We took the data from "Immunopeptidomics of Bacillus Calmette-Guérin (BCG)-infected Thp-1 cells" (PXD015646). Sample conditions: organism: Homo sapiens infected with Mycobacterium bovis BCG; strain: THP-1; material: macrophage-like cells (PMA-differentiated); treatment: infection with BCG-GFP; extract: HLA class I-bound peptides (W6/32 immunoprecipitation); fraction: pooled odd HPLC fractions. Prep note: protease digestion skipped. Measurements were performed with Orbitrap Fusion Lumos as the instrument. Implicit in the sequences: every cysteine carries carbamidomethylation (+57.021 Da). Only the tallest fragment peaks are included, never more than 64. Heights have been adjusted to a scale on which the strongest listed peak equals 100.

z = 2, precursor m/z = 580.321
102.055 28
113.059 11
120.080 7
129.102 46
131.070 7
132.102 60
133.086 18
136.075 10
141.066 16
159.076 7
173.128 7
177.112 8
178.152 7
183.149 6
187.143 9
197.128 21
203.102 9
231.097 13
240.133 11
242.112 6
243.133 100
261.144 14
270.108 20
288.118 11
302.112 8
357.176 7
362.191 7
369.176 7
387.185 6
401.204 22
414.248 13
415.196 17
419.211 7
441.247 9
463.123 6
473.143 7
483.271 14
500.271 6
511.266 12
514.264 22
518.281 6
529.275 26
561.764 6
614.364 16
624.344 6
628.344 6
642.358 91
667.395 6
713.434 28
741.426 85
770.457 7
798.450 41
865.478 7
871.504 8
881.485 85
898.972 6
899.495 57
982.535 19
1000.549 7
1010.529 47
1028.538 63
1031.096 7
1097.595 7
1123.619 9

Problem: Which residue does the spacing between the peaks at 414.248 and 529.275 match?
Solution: Observed 115.027, residue mass 115.027, matched to aspartate (D).

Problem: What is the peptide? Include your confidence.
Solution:
1. KVWDIVGTEL, 0.99

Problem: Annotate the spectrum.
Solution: 243.13 (y2-H2O) | 642.36 (b5) | 881.49 (b8-H2O) | 741.43 (b6) | 1028.54 (b9) | 132.10 (y1) | 899.50 (b8) | 1010.53 (b9-H2O) | 798.45 (b7) | 713.43 (a6) | 102.06 (Imm-E) | 529.28 (b4) | 514.26 (internal VWDI) | 401.20 (y4-H2O) | 270.11 (internal GTE-H2O) | 415.20 (internal WDI) | 141.07 (internal GT-H2O) | 614.36 (a5) | 261.14 (y2) | 231.10 (internal TE) | 414.25 (b3) | 511.27 (b4-H2O) | 288.12 (internal GTE) | 441.25 (b8-H2O^2) | 203.10 (internal TE-CO) | 302.11 (internal WD) | 871.50 (a8) | 1000.55 (a9) | 419.21 (y4) | 770.46 (a7) | 159.08 (internal GT) | 362.19 (y3) | 518.28 (y5) | 387.19 (internal VGTE) | 624.34 (b5-H2O) | 500.27 (y5-H2O)

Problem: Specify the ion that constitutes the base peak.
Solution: The ion observed at m/z 243.133 is y2-H2O. It represents the last 2 residues (EL), charge 1+ after loss of water.

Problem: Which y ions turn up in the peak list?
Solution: y1, y2, y3, y4 and y5.